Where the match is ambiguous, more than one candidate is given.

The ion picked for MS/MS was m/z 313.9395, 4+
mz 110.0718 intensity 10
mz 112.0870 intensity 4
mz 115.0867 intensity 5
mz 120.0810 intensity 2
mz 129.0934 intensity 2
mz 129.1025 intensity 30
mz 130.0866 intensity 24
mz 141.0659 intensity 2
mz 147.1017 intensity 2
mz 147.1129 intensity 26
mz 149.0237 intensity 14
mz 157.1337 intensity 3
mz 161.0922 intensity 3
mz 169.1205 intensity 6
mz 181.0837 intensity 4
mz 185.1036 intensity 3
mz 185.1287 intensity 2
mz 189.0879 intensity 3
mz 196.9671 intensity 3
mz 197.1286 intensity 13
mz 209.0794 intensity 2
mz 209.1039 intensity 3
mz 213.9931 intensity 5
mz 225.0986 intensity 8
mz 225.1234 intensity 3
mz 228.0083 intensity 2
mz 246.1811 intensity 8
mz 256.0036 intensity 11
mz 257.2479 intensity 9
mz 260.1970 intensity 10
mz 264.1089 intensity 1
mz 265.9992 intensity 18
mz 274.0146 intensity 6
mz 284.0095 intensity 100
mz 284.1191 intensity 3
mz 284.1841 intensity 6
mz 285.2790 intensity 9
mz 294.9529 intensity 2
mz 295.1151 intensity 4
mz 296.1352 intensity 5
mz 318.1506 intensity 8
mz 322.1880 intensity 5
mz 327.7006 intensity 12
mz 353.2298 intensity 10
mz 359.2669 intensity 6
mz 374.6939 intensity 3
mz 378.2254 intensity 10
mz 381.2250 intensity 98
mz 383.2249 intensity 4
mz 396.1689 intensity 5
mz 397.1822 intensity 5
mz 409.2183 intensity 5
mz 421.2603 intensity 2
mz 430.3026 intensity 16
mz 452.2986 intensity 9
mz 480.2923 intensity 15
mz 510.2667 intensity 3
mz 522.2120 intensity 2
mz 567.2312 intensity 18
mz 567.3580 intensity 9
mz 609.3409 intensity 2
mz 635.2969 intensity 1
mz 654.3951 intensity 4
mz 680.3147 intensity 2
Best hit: [Acetyl]-VEKVTSHAIVK
Match confidence: good, 90%
PTMs: acetylation on the N-terminus; Calculated monoisotopic mass: 1251.7187 Da; Precursor mass error: +8.1 ppm; Share of listed intensity explained: 29%; Cleavages seen: 7 of 10; Organism: Homo sapiens
Ion assignments: y1 147.1129, y2 246.1811, y3 359.2669, y4 430.3026, y5 567.3580, y5^2+ 284.1841, y6 654.3951, y6^2+ 327.7006, y7^2+ 378.2254, y1-H2O 129.1025, y1-NH3 130.0866, int(SHA) 296.1352, int(HAI) 322.1880, int(TSHA) 397.1822, int(SHAI) 409.2183, immonium H 110.0718

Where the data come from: The analysed material came from Homo sapiens. The proteins were cleaved with trypsin. Tandem mass spectra were obtained by HCD.